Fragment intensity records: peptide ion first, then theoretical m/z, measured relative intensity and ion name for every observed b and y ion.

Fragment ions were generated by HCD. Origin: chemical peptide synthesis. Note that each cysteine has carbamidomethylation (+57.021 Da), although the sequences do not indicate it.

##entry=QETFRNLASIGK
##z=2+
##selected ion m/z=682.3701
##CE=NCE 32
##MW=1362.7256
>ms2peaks
147.11 = 29 <y1>; 204.13 = 100 <y2>; 258.11 = 7 <b2>;
317.22 = 23 <y3>; 404.25 = 25 <y4>; 445.23 = 5 <b7 2+>;
475.29 = 9 <y5>; 480.75 = 7 <b8 2+>; 503.30 = 2 <y9 2+>;
524.26 = 7 <b9 2+>; 553.82 = 8 <y10 2+>; 588.37 = 3 <y6>;
609.32 = 4 <b11 2+>; 618.34 = 5 <y11 2+>; 662.33 = 3 <b5>;
702.41 = 3 <y7>; 776.37 = 6 <b6>; 858.52 = 3 <y8>;
889.45 = 7 <b7>; 960.49 = 23 <b8>; 1005.58 = 5 <y9>;
1047.52 = 44 <b9>; 1106.63 = 13 <y10>; 1160.61 = 33 <b10>;
1217.63 = 20 <b11>

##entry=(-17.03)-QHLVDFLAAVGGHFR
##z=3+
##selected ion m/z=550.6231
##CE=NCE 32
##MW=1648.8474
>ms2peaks
175.12 = 5 <y1>; 230.13 = 3 <y3 2+>; 249.10 = 31 <b2>;
258.64 = 4 <y4 2+>; 287.15 = 12 <y5 2+>; 322.19 = 5 <y2>;
336.68 = 18 <y6 2+>; 362.18 = 23 <b3>; 372.20 = 10 <y7 2+>;
407.72 = 5 <y8 2+>; 418.72 = 7 <b7 2+>; 454.24 = 9 <b8 2+>;
459.25 = 4 <y3>; 461.25 = 10 <b4>; 464.26 = 2 <y9 2+>;
489.76 = 1 <b9 2+>; 516.27 = 14 <y4>; 537.80 = 2 <y10 2+>;
573.29 = 100 <y5>; 576.28 = 45 <b5>; 595.31 = 3 <y11 2+>;
644.84 = 2 <y12 2+>; 672.36 = 39 <y6>; 701.39 = 2 <y13 2+>;
723.35 = 47 <b6>; 743.39 = 35 <y7>; 814.43 = 32 <y8>;
836.43 = 25 <b7>; 907.47 = 23 <b8>; 927.52 = 3 <y9>;
978.50 = 8 <b9>; 1189.61 = 1 <y11>

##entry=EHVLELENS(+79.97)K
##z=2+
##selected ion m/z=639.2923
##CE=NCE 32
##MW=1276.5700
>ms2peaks
147.11 = 5 <y1>; 267.11 = 100 <b2>; 314.11 = 3 <y2>;
366.18 = 54 <b3>; 428.15 = 5 <y3>; 479.26 = 7 <b4>;
608.30 = 8 <b5>; 670.28 = 7 <y5>; 721.39 = 5 <b6>;
799.32 = 7 <y6>; 850.43 = 4 <b7>; 912.41 = 13 <y7>;
1011.48 = 15 <y8>

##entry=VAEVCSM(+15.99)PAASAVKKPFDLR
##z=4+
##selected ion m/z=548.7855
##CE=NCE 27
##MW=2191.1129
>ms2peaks
171.11 = 27 <b2>; 288.20 = 31 <y2>; 300.16 = 15 <b3>;
467.27 = 23 <y13 3+>; 559.25 = 4 <b5>; 580.84 = 12 <y10 2+>;
598.64 = 19 <y16 3+>; 616.36 = 27 <y11 2+>; 631.66 = 12 <y17 3+>;
647.35 = 15 <y5>; 698.36 = 12 <y19 3+>; 700.41 = 100 <y13 2+>;
773.92 = 4 <y14 2+>; 793.32 = 8 <b7>; 817.44 = 15 <y15 2+>;
897.46 = 8 <y16 2+>

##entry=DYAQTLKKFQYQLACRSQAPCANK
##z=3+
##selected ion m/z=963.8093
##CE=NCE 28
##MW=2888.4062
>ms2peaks
147.11 = 20 <y1>; 261.16 = 40 <y2>; 279.10 = 40 <b2>;
332.19 = 20 <y3>; 350.13 = 20 <b3>; 579.24 = 30 <b5>;
589.28 = 90 <y5>; 660.31 = 20 <y6>; 833.89 = 20 <y14 2+>;
948.51 = 20 <b8>; 971.46 = 70 <y16 2+>; 1008.01 = 10 <b16 2+>;
1035.50 = 80 <y17 2+>; 1099.55 = 70 <y18 2+>; 1115.56 = 40 <b18 2+>;
1151.08 = 100 <b19 2+>; 1156.09 = 40 <y19 2+>; 1206.62 = 40 <y20 2+>;
1270.65 = 10 <y21 2+>; 1315.14 = 20 <b22 2+>; 1372.16 = 10 <b23 2+>

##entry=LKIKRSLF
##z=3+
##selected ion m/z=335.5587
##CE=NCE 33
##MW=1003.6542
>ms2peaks
166.09 = 65 <y1>; 242.19 = 8 <b2>; 363.75 = 7 <b6 2+>;
382.24 = 16 <y6 2+>; 446.29 = 16 <y7 2+>; 522.30 = 20 <y4>;
650.40 = 100 <y5>; 726.50 = 7 <b6>; 763.48 = 63 <y6>

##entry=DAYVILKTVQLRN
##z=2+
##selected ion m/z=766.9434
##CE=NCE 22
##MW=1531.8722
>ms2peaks
133.06 = 4 <y1>; 289.16 = 13 <y2>; 350.13 = 43 <b3>;
402.25 = 11 <y3>; 449.20 = 74 <b4>; 486.30 = 7 <y8 2+>;
530.30 = 20 <y4>; 542.85 = 24 <y9 2+>; 562.29 = 59 <b5>;
592.38 = 26 <y10 2+>; 629.37 = 22 <y5>; 673.91 = 20 <y11 2+>;
675.37 = 37 <b6>; 700.92 = 100 <b12 2+>; 709.43 = 37 <y12 2+>;
730.42 = 83 <y6>; 803.47 = 7 <b7>; 858.52 = 59 <y7>;
904.51 = 11 <b8>; 971.60 = 48 <y8>; 1003.58 = 4 <b9>;
1084.68 = 35 <y9>; 1131.64 = 4 <b10>; 1183.75 = 7 <y10>;
1244.72 = 4 <b11>

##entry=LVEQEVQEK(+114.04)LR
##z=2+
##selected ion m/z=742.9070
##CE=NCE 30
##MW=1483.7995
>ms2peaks
175.12 = 25 <y1>; 213.16 = 52 <b2>; 288.20 = 17 <y2>;
342.20 = 18 <b3>; 530.34 = 26 <y3>; 572.31 = 13 <y8 2+>;
599.30 = 16 <b5>; 636.83 = 17 <y9 2+>; 659.38 = 51 <y4>;
787.44 = 100 <y5>; 886.51 = 68 <y6>; 1015.55 = 70 <y7>;
1143.61 = 53 <y8>; 1272.65 = 61 <y9>

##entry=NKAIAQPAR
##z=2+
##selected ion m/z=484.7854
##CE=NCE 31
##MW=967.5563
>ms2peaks
175.12 = 10 <y1>; 243.15 = 17 <b2>; 314.18 = 23 <b3>;
343.21 = 14 <y3>; 427.27 = 7 <b4>; 427.76 = 11 <y8 2+>;
471.27 = 8 <y4>; 542.30 = 44 <y5>; 655.39 = 70 <y6>;
726.43 = 100 <y7>

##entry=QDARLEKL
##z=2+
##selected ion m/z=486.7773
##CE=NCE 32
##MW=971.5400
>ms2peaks
132.10 = 47 <y1>; 244.09 = 21 <b2>; 260.20 = 59 <y2>;
365.23 = 40 <y6 2+>; 421.23 = 50 <b7 2+>; 584.32 = 10 <b5>;
713.36 = 100 <b6>; 729.46 = 62 <y6>; 841.45 = 36 <b7>;
844.49 = 53 <y7>

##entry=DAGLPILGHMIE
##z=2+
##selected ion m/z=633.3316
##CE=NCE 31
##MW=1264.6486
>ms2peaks
148.06 = 5 <y1>; 187.07 = 19 <b2>; 244.09 = 100 <b3>;
261.14 = 2 <y2>; 357.18 = 14 <b4>; 454.23 = 2 <b5>;
455.25 = 25 <y8 2+>; 529.24 = 6 <y4>; 567.31 = 1 <b6>;
586.27 = 10 <y5>; 699.35 = 14 <y6>; 812.43 = 4 <y7>;
909.49 = 83 <y8>; 1005.52 = 3 <b10>; 1079.59 = 2 <y10>;
1118.60 = 2 <b11>